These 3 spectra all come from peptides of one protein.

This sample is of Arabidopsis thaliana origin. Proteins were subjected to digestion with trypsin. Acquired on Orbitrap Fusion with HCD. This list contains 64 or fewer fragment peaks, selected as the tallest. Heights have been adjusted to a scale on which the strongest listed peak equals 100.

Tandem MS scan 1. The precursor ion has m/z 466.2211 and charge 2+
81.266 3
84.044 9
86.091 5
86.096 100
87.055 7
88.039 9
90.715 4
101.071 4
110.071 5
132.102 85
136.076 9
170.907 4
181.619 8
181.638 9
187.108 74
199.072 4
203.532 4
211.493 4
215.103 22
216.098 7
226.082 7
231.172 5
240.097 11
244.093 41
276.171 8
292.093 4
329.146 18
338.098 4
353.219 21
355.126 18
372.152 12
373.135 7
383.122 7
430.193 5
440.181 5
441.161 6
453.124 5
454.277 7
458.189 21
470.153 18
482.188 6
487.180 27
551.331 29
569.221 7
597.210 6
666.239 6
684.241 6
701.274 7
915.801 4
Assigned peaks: 132.102 -> y1, 231.172 -> y2, 215.103 -> b2, 329.146 -> b3, 458.189 -> b4, 701.274 -> b6, 440.181 -> b4-H2O, 441.161 -> b4-NH3, 569.221 -> b5-NH3, 684.241 -> b6-NH3, 88.039 -> a1, 187.108 -> a2, 430.193 -> a4, 216.098 -> internal NE-CO, 226.082 -> internal NE-H2O, 244.093 -> internal NE, 355.126 -> internal EQD-H2O, 372.152 -> internal NEQ, 373.135 -> internal EQD, 487.180 -> internal NEQD, 84.044 -> immonium E-H2O, 86.096 -> immonium L/I, 87.055 -> immonium N, 101.071 -> immonium Q
Possible identities:
  DVNEQDVL - secure

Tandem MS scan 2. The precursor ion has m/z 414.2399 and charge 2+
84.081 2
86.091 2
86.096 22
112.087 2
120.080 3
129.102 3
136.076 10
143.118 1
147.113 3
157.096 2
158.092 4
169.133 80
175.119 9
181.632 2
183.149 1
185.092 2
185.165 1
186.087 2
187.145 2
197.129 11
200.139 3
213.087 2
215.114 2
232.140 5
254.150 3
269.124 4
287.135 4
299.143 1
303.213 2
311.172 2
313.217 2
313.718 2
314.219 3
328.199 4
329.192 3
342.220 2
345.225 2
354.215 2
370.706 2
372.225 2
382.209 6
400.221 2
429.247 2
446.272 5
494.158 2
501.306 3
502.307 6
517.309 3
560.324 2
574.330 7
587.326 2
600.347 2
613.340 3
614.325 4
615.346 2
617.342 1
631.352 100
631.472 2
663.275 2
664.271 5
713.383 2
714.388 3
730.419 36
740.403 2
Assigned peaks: 175.119 -> y1, 232.140 -> y2, 345.225 -> y3, 446.272 -> y4, 517.309 -> y5, 574.330 -> y6, 631.352 -> y7, 730.419 -> y8, 197.129 -> b2, 254.150 -> b3, 311.172 -> b4, 382.209 -> b5, 158.092 -> y1-NH3, 215.114 -> y2-NH3, 328.199 -> y3-NH3, 429.247 -> y4-NH3, 613.340 -> y7-H2O, 614.325 -> y7-NH3, 169.133 -> a2, 354.215 -> a5, 129.102 -> internal VG-CO, 157.096 -> internal VG, 186.087 -> internal GGA, 287.135 -> internal GGAT, 86.096 -> immonium L/I, 112.087 -> immonium R-NH3
Possible identities:
  PVGGATLGR - secure

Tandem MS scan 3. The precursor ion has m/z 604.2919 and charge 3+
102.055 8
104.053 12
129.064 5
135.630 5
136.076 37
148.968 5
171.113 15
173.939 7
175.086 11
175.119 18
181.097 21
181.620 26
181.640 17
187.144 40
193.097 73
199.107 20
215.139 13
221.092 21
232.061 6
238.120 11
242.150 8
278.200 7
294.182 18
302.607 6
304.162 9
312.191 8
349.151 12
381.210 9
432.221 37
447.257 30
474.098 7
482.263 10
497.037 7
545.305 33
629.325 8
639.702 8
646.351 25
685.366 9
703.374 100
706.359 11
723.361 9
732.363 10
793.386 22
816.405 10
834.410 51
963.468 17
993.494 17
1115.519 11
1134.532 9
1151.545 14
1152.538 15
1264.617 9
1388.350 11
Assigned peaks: 175.119 -> y1, 304.162 -> y2, 432.221 -> y3, 545.305 -> y4, 646.351 -> y5, 703.374 -> y6, 834.410 -> y7, 1151.545 -> y10, 1264.617 -> y11, 221.092 -> b2, 349.151 -> b3, 629.325 -> y5-NH3, 685.366 -> y6-H2O, 816.405 -> y7-H2O, 193.097 -> a2, 171.113 -> internal PT-CO, 181.097 -> internal PT-H2O, 187.144 -> internal TL-CO, 199.107 -> internal PT, 215.139 -> internal TL, 242.150 -> internal LQ, 294.182 -> internal PTL-H2O, 312.191 -> internal PTL, 102.055 -> immonium E, 104.053 -> immonium M, 136.076 -> immonium Y, 1152.538 -> y10 M+1
Possible identities:
  GYQPTLSTEMGTLQER - secure

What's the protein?
ATP synthase subunit beta, chloroplastic (atpB, P19366).

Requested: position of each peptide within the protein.
PVGGATLGR (101-109), DVNEQDVL (262-269), GYQPTLSTEMGTLQER (297-312).

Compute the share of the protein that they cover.
The sequence coverage is 33 of 498 residues, equal to 7%.